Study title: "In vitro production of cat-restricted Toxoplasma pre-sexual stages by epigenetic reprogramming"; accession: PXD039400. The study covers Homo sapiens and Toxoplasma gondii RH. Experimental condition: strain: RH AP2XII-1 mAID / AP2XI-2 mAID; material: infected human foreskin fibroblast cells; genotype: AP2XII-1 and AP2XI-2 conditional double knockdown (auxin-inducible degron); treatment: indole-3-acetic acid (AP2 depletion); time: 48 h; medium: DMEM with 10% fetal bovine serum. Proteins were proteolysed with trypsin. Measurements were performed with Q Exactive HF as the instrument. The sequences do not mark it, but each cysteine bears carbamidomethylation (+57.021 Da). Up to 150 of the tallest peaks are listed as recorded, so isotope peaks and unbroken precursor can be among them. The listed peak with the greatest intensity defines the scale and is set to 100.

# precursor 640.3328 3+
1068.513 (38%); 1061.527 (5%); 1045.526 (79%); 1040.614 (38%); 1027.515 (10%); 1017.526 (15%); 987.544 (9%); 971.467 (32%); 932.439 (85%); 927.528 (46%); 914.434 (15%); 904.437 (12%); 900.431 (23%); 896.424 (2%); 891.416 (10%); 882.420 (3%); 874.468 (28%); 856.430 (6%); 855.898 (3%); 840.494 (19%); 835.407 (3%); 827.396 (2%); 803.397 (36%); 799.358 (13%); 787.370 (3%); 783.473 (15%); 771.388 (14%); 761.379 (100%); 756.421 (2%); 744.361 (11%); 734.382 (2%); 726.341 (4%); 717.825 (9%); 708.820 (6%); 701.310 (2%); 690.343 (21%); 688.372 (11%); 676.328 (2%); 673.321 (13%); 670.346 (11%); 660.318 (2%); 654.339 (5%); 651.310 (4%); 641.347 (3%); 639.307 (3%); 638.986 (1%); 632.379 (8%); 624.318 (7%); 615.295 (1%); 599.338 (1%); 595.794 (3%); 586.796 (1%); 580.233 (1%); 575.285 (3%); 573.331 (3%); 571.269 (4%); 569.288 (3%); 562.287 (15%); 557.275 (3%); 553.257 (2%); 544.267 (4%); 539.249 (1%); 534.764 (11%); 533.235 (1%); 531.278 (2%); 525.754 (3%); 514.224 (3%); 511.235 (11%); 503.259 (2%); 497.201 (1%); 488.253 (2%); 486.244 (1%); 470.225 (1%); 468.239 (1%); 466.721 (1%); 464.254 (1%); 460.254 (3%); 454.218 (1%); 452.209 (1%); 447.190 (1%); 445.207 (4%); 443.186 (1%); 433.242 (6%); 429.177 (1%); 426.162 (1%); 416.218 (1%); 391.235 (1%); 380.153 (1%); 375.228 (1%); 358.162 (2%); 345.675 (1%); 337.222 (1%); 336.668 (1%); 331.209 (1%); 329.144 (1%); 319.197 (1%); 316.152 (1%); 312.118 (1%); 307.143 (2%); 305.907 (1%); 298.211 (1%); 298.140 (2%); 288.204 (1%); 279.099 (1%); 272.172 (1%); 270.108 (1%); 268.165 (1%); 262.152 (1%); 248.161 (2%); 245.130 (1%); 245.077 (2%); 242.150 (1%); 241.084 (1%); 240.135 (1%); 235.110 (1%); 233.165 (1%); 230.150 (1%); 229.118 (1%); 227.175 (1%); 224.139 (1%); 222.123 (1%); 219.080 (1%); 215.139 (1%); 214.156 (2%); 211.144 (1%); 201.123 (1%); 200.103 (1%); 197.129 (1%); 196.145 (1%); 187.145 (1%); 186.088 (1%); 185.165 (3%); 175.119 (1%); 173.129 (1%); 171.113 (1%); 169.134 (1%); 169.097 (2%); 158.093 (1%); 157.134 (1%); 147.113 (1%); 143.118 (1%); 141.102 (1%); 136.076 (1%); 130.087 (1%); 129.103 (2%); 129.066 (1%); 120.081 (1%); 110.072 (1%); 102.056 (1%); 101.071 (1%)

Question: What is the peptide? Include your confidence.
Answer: {"KLDMSLDELIAQENATK": "99%"}

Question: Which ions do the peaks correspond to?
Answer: 147.113 [y1], 248.161 [y2], 319.197 [y3], 433.242 [y4], 562.287 [y5], 690.343 [y6], 345.675 [y6(2+)], 761.379 [y7], 874.468 [y8], 987.544 [y9], 488.253 [b4], 575.285 [b5], 688.372 [b6], 803.397 [b7], 932.439 [b8], 466.721 [b8(2+)], 1045.526 [b9], 129.103 [y1-H2O], 130.087 [y1-NH3], 230.150 [y2-H2O], 416.218 [y4-NH3], 544.267 [y5-H2O], 673.321 [y6-NH3], 336.668 [y6-H2O(2+)], 744.361 [y7-NH3], 557.275 [b5-H2O], 914.434 [b8-H2O], 1027.515 [b9-H2O], 670.346 [b12-H2O(2+)], 1017.526 [a9], 158.093 [int(NA-CO)], 173.129 [int(SL-CO)], 186.088 [int(NA)], 200.103 [int(AQ)], 201.123 [int(SL)], 219.080 [int(MS)], 227.175 [int(LI)], 229.118 [int(LD)], 245.077 [int(DE)], 298.140 [int(SLD-H2O)], 298.211 [int(LIA)], 316.152 [int(SLD)], 329.144 [int(AQE)], 358.162 [int(LDE)], 443.186 [int(AQEN)], 447.190 [int(LDMS)], 101.071 [imm(Q)], 102.056 [imm(E)]
Probable co-eluting peptide: VIPAEFIGFCK, charge 2, m/z 640.84; its peaks: 307.143 [y2], 511.235 [y4], 624.318 [y5], 771.388 [y6], 900.431 [y7], 971.467 [y8], 1068.513 [y9]